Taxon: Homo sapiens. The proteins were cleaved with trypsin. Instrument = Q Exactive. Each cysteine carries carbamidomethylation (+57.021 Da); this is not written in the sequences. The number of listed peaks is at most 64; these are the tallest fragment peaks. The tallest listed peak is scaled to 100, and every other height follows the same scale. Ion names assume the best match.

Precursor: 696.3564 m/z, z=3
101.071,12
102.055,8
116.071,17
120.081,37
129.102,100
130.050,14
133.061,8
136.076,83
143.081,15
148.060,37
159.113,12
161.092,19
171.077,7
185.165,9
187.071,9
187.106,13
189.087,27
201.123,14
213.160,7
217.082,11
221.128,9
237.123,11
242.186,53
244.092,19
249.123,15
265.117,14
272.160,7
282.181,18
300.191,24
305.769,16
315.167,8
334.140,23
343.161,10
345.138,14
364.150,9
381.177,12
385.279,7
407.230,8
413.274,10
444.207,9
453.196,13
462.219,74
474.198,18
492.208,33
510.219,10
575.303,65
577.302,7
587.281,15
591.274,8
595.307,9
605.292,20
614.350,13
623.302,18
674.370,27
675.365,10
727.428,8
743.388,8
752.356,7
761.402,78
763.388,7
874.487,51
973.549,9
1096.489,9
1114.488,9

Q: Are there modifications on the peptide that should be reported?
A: Modifications to report: none.

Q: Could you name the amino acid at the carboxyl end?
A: Glutamate, i.e. E.

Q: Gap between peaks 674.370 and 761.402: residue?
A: That is a gap of 87.032, so it matches serine (S) (residue mass 87.032).

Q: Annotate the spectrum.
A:
Y immonium 136.076
y7 761.402
y4 462.219
y5 575.303
internal LK 242.186
y8 874.487
F immonium 120.081
y1 148.060
b5-18 492.208
y6 674.370
b2 189.087
internal VLS 300.191
b3-18 334.140
b6-18 605.292
a2 161.092
internal DQ 244.092
b6 623.302
internal VLS-18 282.181
internal FT 249.123
internal LS 201.123
internal TY 265.117
internal TDQ 345.138
y1-18 130.050
b4 453.196
internal SV 187.106
internal SV-28 159.113
Q immonium 101.071
internal TD 217.082
internal TY-28 237.123
internal LSVL 413.274
internal DQV 343.161
b5 510.219
internal FTD 364.150
internal FT-28 221.128
y9 973.549
y4-18 444.207
a6 595.307
internal GE 187.071
b10-18 1096.489
internal VL-28 185.165
E immonium 102.055
internal KGE 315.167
y7-18 743.388
internal TGI 272.160
internal VL 213.160
b2-18 171.077
b7-18 752.356

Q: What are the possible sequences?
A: STYTGIFTDQVLSVLKGEE (confidence 0.99)

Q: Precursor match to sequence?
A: The m/z calculates to 696.3563, so the error is +0.2 ppm.

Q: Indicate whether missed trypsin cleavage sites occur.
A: 1 missed: after K16.

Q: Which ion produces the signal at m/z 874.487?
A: m/z 874.487 is assigned as y8, that is, the last 8 residues (LSVLKGEE), charge 1+.